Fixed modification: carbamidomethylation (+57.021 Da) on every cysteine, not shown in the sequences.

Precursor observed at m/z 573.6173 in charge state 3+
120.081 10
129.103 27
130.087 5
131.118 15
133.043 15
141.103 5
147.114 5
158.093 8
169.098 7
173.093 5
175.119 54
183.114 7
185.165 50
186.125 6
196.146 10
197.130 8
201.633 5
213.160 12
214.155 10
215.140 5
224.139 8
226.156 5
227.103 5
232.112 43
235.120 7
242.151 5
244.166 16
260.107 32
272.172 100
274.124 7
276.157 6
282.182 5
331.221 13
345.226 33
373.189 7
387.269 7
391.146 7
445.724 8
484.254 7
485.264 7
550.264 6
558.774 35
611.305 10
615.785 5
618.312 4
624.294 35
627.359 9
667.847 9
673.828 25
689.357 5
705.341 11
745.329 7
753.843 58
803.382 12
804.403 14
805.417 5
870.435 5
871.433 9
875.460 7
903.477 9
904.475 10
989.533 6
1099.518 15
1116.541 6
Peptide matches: {"IVCVMPENTSQERR": 0.99}
Elemental formula: C69H119N23O24S2 | Theoretical neutral mass: 1717.8240 Da | Error: +3.5 ppm | Explained intensity: 41% | Protein: Cysteine synthase (OGH68_13190, A0ABY6I5S5) | Taxon: Streptomyces peucetius | Neutral mass: 1717.830 Da
Fragment ions:
C(cam) immonium	133.043
y1-NH3+	158.093
y1+	175.119
a2+	185.165
b2+	213.160
y2+	331.221
b3+	373.189
internal-CVM	391.146
y7++	445.724
y9-NH3++	550.264
y9++	558.774
y10-NH3++	615.785
y10++	624.294
y11++	673.828
y12-NH3++	745.329
y12++	753.843
y13++	803.382
y9-NH3+	1099.518
y9+	1116.541

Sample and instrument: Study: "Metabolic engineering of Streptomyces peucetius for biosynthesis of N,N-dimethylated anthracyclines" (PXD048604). In terms of species, the sample is from Streptomyces peucetius subsp. caesius. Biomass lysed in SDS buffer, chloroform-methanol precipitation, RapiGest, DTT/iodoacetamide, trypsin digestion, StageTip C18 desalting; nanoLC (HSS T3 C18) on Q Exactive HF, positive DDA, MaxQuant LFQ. The peptides come from proteins digested with trypsin. Spectra were acquired by HCD fragmentation; the instrument was Q Exactive HF.